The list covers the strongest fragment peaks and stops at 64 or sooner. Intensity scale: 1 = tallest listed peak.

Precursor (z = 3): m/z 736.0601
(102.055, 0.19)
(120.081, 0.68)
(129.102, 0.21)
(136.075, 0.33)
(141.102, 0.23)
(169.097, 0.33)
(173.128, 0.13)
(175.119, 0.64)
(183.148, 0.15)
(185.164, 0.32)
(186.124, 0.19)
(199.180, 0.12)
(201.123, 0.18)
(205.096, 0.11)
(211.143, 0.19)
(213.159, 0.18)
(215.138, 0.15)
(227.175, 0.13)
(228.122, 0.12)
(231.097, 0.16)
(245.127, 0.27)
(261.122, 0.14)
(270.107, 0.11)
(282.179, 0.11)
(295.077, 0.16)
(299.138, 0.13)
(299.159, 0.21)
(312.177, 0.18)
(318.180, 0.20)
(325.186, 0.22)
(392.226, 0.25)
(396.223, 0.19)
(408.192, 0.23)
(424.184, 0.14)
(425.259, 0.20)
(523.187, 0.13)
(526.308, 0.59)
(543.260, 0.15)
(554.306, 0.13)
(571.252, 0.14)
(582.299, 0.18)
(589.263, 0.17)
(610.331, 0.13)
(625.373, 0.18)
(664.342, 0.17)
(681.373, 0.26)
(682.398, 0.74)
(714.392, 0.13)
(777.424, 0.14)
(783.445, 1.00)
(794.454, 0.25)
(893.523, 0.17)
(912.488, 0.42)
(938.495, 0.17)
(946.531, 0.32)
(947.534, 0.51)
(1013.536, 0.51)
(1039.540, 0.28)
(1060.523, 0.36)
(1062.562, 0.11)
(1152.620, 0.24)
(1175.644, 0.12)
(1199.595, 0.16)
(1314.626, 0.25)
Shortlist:
#1 APLNWVLVNGETETGVTLHR - 0.99
Formula: C98H156N28O30; Calculated mass: 2205.1542 Da; Cleavages seen: 17 of 19; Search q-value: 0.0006; Measured neutral mass: 2205.158 Da; Residues the ladder does not order: A1-P2, G10-E11
Ion assignments:
mz,ion
102.055,Imm-E
141.102,a2
169.097,b2
173.128,internal VT-28
175.119,y1
183.148,internal PL-28
185.164,internal VL-28
201.123,internal VT
211.143,internal PL
213.159,internal VL
215.138,internal TL
231.097,internal ET
282.179,b3
312.177,y2
325.186,internal PLN
392.226,y7(2+)
396.223,b4
425.259,y3
526.308,y4
554.306,a5
582.299,b5
610.331,internal PLNWV
625.373,y5
664.342,b6-17
681.373,b6
682.398,y6
777.424,b7-17
783.445,y7
794.454,b7
893.523,b8
912.488,y8
1013.536,y9
1199.595,y11

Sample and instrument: Digested with trypsin. Spectra were acquired on Q Exactive HF.